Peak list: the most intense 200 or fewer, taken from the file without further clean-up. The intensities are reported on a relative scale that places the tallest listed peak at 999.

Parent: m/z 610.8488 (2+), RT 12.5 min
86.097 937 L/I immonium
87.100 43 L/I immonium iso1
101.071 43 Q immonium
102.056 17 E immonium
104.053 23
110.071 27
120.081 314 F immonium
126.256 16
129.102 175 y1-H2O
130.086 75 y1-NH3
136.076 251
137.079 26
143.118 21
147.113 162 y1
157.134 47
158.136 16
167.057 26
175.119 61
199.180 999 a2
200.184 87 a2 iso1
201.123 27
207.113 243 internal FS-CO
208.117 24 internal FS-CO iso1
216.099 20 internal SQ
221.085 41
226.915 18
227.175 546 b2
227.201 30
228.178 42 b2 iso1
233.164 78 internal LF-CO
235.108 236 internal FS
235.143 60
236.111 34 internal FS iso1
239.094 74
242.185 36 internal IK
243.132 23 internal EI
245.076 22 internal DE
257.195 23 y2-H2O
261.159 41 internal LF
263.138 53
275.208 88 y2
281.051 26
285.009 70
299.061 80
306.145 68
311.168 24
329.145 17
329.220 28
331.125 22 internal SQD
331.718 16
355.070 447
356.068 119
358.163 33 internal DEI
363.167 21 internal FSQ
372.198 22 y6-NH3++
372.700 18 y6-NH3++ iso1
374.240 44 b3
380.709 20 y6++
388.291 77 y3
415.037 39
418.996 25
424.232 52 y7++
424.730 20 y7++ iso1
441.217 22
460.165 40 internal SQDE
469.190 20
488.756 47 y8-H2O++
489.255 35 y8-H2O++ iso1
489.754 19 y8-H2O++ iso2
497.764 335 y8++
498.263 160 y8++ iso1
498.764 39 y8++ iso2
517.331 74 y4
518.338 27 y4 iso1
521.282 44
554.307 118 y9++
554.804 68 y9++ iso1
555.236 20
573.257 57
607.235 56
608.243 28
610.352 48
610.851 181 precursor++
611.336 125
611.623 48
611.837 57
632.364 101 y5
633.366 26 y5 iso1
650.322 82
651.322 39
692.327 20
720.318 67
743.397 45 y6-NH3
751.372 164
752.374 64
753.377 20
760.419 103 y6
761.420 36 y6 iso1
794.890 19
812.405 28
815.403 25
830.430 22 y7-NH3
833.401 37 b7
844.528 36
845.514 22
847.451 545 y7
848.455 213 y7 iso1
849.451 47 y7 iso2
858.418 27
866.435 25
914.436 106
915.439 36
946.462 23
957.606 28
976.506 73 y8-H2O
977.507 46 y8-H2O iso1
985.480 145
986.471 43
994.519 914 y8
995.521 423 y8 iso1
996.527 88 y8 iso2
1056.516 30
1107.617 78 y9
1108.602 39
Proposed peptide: LLFSQDEIKK
Confidence in the match: 99%
Elemental formula: C56H93N13O17
Calculated monoisotopic mass: 1219.6812 Da
Intensity explained: 72%
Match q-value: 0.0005
Order not fixed by the main ion series: none

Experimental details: Cells grown in liquid culture; proteins loaded on SP3 beads, reduced, alkylated and trypsin-digested; peptides analysed by shotgun LC-MS/MS on a Q Exactive HF. Sample conditions: organism: unclassified Chromatiaceae bacterium; strain: isolate SS13; material: cells. Protease: trypsin. Measured on Q Exactive HF.